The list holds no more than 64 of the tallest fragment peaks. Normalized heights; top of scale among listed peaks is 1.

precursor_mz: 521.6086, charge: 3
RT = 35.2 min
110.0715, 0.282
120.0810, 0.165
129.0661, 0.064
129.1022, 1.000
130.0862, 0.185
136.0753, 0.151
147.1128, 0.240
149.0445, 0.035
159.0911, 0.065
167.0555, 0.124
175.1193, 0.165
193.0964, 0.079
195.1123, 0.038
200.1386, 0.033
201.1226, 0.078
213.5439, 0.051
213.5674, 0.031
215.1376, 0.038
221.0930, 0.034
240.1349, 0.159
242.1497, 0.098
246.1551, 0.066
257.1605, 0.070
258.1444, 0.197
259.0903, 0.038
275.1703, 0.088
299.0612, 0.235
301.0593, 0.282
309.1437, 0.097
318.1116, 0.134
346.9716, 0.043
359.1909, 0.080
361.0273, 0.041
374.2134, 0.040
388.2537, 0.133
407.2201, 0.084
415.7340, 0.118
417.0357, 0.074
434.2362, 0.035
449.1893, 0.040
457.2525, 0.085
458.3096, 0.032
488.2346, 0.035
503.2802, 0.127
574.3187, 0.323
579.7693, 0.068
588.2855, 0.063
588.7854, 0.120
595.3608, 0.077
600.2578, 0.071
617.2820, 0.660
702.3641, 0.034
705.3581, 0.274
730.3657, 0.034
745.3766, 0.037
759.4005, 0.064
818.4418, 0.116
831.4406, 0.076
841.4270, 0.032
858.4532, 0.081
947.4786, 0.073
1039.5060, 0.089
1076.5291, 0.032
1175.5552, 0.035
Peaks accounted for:
y1+	147.1128
y2+	275.1703
y3+	388.2537
y4+	503.2802
y5+	574.3187
y6+	705.3581
y7+	818.4418
y8+	947.4786
y9+	1076.5291
b3+	359.1909
b6+	745.3766
b7+	858.4532
b10+	1175.5552
b10++	588.2855
y1-H2O+	129.1022
y1-NH3+	130.0862
y2-H2O+	257.1605
y2-NH3+	258.1444
b7-NH3+	841.4270
b10-NH3++	579.7693
MAD internal	318.1116
TEKE internal	488.2346
Candidates:
1) KTEKEELMADLQK [99%]
PTMs: none; Elemental formula: C66H115N17O24S; Intensity explained: 45%; Measured neutral mass: 1561.804 Da

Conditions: Sampled organism(s): Dreissena polymorpha. The enzyme used for digestion was trypsin. Note that the instrument was Q Exactive.